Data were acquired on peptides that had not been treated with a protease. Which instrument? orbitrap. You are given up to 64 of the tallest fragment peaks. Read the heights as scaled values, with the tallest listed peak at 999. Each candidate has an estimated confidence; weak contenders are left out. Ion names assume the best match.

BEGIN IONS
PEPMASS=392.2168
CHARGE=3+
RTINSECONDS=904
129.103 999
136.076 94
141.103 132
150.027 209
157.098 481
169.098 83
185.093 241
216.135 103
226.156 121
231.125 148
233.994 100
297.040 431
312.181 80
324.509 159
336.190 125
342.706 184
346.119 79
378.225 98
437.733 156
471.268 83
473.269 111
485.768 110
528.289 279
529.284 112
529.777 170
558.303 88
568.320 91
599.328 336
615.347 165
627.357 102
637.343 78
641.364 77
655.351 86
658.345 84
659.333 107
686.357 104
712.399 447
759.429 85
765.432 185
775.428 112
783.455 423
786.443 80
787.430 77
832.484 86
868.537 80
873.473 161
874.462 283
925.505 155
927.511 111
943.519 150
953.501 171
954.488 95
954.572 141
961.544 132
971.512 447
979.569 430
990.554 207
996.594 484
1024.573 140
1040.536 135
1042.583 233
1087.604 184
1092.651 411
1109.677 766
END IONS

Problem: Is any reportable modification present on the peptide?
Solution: Nope.

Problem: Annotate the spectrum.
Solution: y6 (775.428), y8 (990.554), y9 (1087.604), b2 (185.093), b8 (943.519), b9(2+) (529.284), b8-18 (925.505), b9-17 (1040.536), a2 (157.098)

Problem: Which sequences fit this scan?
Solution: SPSKKRMQNV - high, 99%

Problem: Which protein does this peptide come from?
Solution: Solute carrier family 38 member 6 (SLC38A6, Q8IZM9), residues 275 to 284.

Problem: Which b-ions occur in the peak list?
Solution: b2, b8 and b9.

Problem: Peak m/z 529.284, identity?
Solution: Ion b9(2+) is the peak at m/z 529.284: the first 9 residues (SPSKKRMQN), charge 2+.